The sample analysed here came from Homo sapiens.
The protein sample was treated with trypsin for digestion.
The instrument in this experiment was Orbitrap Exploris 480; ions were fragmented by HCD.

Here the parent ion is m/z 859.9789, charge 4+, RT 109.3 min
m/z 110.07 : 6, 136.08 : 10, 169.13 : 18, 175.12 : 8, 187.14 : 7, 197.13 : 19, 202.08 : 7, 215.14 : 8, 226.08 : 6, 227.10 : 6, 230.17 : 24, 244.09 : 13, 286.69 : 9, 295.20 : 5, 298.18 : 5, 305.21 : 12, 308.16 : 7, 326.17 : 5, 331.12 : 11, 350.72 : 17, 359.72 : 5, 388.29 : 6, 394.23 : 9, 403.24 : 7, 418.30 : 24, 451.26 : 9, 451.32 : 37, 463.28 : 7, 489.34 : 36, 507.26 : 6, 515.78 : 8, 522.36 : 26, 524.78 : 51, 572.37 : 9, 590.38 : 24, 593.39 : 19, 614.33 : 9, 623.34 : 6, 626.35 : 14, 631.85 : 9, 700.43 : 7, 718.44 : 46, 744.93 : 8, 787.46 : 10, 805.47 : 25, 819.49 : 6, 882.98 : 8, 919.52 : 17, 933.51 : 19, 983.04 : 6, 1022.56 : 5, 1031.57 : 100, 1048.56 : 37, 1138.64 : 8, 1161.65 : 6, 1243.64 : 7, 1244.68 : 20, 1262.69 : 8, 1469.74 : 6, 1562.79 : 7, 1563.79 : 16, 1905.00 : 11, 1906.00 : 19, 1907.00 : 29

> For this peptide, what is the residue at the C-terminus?
K, lysine.

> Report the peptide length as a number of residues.
Peptide length = 27 residues.

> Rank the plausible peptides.
1. (+304.21)-LATQSNEITIPVTFESRAQLGGPEAAK(+304.21)	99%

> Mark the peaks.
internal PV-CO at 169.13, internal IT-CO at 187.14, internal PV at 197.13, internal SN at 202.08, internal IT at 215.14, internal NE-H2O at 226.08, internal PE at 227.10, internal NE at 244.09, internal PVT at 298.18, intact tag at 305.21, internal SNE at 331.12, b(1) at 418.30, y(1) at 451.32, b(2) at 489.34, y(2) at 522.36, b(3)-H2O at 572.37, b(3) at 590.38, y(3) at 593.39, b(4)-H2O at 700.43, b(4) at 718.44, y(12)++ at 744.93, b(5)-H2O at 787.46, b(5) at 805.47, y(5) at 819.49, y(14)++ at 882.98, b(6) at 919.52, y(15)++ at 933.51, y(16)++ at 983.04, y(17)-H2O++ at 1022.56, y(17)++ at 1031.57, b(7) at 1048.56, y(19)++ at 1138.64, b(8) at 1161.65, b(9)-H2O at 1244.68, b(9) at 1262.69

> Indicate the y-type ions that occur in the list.
y1, y2, y3, y5, y12, y14, y15, y16, y17 and y19.

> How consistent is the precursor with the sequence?
The theoretical value, m/z 859.9787, yields a relative error of +0.2 ppm.

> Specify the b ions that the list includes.
b1, b2, b3, b4, b5, b6, b7, b8 and b9.

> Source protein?
Heat shock protein beta-1 (HSPB1, P04792), residues 172 to 198.